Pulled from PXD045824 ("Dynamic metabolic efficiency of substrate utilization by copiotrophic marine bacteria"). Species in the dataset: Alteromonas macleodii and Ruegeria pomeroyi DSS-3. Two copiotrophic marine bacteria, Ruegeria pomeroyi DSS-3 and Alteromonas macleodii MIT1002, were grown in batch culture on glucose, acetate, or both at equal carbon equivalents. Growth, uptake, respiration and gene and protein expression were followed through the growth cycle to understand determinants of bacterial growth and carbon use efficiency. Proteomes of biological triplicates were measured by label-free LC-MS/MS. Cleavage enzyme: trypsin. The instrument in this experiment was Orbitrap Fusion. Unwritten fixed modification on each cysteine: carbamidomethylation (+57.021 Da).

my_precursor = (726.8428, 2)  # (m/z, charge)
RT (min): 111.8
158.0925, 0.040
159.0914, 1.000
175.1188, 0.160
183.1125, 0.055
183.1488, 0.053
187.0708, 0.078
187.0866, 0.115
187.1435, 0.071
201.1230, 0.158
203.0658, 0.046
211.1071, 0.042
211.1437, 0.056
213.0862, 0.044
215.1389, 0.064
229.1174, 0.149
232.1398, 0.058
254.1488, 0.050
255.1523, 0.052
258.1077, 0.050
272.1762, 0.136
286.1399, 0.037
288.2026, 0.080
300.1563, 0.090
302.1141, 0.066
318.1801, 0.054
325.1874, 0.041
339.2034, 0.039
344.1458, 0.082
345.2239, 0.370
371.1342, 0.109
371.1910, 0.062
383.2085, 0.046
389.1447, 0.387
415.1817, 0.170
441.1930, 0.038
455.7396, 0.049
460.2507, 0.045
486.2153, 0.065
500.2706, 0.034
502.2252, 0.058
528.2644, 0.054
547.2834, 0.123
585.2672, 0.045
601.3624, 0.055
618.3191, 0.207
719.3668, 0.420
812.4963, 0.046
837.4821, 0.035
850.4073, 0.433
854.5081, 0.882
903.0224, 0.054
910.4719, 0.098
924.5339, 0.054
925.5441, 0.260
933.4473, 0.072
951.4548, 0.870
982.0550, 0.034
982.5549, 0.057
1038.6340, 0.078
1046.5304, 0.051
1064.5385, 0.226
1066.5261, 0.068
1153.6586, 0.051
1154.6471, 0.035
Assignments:
158.09: y1-NH3+
159.09: W immonium
175.12: y1+
187.14: int LT-CO
201.12: int DL-CO
203.07: b2+
215.14: int LT
229.12: int DL
232.14: y2+
286.14: int DLG
302.11: int DW
345.22: y3+
371.13: b3-H2O+
389.14: b3+
460.25: y4+
502.23: b4+
547.28: y5+
585.27: b5-H2O+
618.32: y6+
719.37: y7+
850.41: y8+
933.45: y9-H2O+
951.45: y9+
1046.53: y10-H2O+
1064.54: y10+
Sequence: SDWLTMTASDLGR - very high
Modified residues: none
Cleavages seen: 11 of 12
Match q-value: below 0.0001
Protein match: Amidase family protein (SPO3418, Q5LMZ4)
Organism: Ruegeria pomeroyi
Observed mass: 1451.671 Da
Residues the ladder does not order: S1-D2
Probable co-eluting peptide: ADLDLAPGVALELR [z=2] - b2+ 187.07, y2+ 288.20, b3+ 300.16, b4+ 415.18, b5+ 528.26, y5+ 601.36, y8+ 854.51, y9+ 925.54, y10+ 1038.63, y11+ 1153.66